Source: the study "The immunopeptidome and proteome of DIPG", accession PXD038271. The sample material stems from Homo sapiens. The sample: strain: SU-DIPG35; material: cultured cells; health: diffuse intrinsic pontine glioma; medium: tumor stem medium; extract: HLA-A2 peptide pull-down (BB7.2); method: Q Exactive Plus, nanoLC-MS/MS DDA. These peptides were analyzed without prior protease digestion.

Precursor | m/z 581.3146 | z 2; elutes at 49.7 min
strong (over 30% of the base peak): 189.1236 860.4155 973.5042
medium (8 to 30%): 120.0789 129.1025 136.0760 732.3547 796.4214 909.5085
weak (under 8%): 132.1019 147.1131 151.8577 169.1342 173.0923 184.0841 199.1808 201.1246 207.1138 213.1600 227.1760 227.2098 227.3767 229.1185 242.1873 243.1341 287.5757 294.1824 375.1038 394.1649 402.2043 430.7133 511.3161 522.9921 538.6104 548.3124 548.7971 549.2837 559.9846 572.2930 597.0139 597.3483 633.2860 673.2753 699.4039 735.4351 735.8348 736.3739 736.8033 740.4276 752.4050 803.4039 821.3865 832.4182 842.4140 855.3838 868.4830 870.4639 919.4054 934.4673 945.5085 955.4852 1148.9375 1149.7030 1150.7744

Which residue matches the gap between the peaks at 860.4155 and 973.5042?
Spacing 113.0887 -> leucine or isoleucine (L/I), residue mass 113.0841.

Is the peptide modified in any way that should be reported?
Yes - oxidation on M3.

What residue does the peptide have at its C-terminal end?
Alanine, written A.

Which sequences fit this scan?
{"KLM(+15.99)DEVAGIVA": "99%"}

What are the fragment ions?
m/z 189.1236: y2
m/z 201.1246: internal EV-CO
m/z 213.1600: internal IV
m/z 229.1185: internal EV
m/z 242.1873: b2
m/z 402.2043: b7++
m/z 430.7133: b8++
m/z 633.2860: b5
m/z 732.3547: b6
m/z 796.4214: b8-CH4SO
m/z 803.4039: b7
m/z 842.4140: b8-H2O
m/z 860.4155: b8
m/z 909.5085: b9-CH4SO
m/z 945.5085: a9
m/z 955.4852: b9-H2O
m/z 973.5042: b9

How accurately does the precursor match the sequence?
Against the calculated m/z of 581.3128, the error is +3.0 ppm.

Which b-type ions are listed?
b2, b5, b6, b7, b8 and b9.